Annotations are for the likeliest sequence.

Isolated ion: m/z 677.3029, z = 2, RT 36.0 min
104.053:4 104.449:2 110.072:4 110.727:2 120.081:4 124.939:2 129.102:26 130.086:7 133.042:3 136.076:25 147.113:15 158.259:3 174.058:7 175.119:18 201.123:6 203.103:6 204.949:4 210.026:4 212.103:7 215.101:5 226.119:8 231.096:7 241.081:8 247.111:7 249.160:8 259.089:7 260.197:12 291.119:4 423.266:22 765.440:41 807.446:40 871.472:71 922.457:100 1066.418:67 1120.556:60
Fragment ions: y1 at 147.11; y2 at 260.20; y6 at 807.45; y7 at 922.46; b1 at 174.06; y1-H2O at 129.10; y1-NH3 at 130.09; imm. M at 104.05; imm. F at 120.08
Peptide candidates:
1. (ac)-MEEDFDREIK (confidence 99%)
Modifications: acetylation on the N-terminus; Molecular formula: C57H88N14O22S; Calculated mass: 1352.5918 Da; Backbone bonds with an ion: 5 of 9; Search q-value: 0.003; From protein: Uncharacterized protein (CHLRE_06g262850v5, A8HX77); Protein positions: 1-10; Organism: Chlamydomonas reinhardtii; Residues the ladder does not order: F5-E8

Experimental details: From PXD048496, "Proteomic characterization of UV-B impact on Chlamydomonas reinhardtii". organism=Chlamydomonas reinhardtii. The study examines how UV-B exposure changes the proteome of the green alga Chlamydomonas reinhardtii, with attention to photoprotection and light-harvesting complex proteins. Cells were exposed to UV-B or kept under a UV-B-blocking filter, both under dim white light, for 16 h, in three biological replicates each. The peptides result from digestion with trypsin. MS instrument: Q Exactive HF.